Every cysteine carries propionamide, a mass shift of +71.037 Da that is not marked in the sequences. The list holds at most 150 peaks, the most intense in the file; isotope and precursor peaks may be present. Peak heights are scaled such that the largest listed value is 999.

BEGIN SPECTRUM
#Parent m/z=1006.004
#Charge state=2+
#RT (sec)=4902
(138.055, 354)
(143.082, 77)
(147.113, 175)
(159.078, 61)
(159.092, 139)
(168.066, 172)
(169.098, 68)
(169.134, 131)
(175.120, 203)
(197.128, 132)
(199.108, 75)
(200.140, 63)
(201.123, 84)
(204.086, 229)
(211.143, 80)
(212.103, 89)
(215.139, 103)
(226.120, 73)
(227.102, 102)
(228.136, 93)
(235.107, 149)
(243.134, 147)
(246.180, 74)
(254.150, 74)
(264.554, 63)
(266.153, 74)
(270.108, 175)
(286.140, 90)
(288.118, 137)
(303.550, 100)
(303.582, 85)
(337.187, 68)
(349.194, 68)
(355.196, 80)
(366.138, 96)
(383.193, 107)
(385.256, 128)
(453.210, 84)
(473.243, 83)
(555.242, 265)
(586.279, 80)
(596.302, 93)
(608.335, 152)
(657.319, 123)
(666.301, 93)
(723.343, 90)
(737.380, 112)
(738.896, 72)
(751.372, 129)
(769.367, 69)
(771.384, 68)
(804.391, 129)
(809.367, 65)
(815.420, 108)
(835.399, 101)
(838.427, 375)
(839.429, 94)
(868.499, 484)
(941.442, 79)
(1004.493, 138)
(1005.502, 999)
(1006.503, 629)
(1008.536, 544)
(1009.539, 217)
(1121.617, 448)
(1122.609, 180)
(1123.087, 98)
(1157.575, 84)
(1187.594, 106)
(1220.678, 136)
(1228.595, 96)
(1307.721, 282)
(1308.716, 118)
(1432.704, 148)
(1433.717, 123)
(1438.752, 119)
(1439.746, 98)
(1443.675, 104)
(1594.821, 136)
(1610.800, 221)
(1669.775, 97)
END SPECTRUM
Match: EGTIGDMSVLGITESFQVK [0.99]
Molecular formula: C87H143N21O31S; Explained intensity: 33%; Cleavages seen: 12 of 18; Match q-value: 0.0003; Protein's organism: Bos taurus; Measured neutral mass: 2009.993 Da
Assigned peaks: 147.113: y1; 159.078: a2; 246.180: y2; 270.108: b3-H2O; 286.140: internal IGD; 288.118: b3; 383.193: b4-H2O; 555.242: b6-H2O; 608.335: y5; 737.380: y6; 838.427: y7; 839.429: y7 M+1; 1008.536: y9; 1009.539: y9 M+1; 1121.617: y10; 1220.678: y11; 1307.721: y12; 1308.716: y12 M+1; 1438.752: y13; 1439.746: y13 M+1; 1610.800: y15

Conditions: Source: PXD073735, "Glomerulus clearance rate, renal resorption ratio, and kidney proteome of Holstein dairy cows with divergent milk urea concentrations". Source species: Bos taurus. Recorded for this sample: strain: German Holstein; material: kidney cortex and medulla; medium: total mixed ration, 15% crude protein. Enzyme: trypsin. Instrument of acquisition: Q Exactive HF.